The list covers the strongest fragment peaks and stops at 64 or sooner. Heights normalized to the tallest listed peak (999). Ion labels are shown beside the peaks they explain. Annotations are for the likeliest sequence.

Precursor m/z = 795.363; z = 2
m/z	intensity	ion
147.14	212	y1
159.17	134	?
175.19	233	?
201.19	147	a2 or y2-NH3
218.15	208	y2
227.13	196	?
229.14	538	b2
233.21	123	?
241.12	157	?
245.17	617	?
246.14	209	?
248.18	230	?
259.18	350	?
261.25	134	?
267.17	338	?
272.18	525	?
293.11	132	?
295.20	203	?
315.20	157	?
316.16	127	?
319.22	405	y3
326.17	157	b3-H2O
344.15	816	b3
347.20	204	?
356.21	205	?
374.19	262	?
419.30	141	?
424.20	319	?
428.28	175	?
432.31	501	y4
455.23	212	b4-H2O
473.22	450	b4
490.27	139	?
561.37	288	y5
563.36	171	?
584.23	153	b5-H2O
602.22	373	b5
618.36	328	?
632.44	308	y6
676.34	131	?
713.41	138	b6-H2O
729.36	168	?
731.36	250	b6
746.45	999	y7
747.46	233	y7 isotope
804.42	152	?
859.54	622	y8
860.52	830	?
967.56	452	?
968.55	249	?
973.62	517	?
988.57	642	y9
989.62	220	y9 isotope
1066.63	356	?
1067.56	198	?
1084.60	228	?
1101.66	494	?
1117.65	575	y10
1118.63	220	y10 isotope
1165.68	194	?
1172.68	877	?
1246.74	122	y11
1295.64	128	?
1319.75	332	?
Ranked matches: {"(fo)-AEDEEEINAELTAK": "85%"}
Monoisotopic mass: 1588.7104 Da
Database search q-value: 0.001
Precursor neutral mass: 1588.711 Da
Order taken from the database: A1-E2

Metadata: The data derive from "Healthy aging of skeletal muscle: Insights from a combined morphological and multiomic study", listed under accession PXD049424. The biological material was derived from Homo sapiens. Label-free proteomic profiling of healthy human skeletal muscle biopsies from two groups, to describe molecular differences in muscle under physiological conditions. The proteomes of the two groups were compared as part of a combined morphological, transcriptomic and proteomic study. Cryosections lysed in SDS buffer with sonication, reduced (TCEP), alkylated (IAA), S-Trap trypsin digestion; nano-LC C18 120 min gradient, DIA acquisition on Orbitrap with iRT standards; MaxQuant library-based LFQ. Recorded for this sample: material: skeletal muscle biopsy; clinical group: healthy (no neuromuscular disorder); extract: whole tissue protein lysate, tryptic digest. Cleaved with trypsin. Tandem mass spectra were obtained on Orbitrap Fusion Lumos by means of HCD fragmentation. Expect fragment mass errors of up to 0.5 m/z.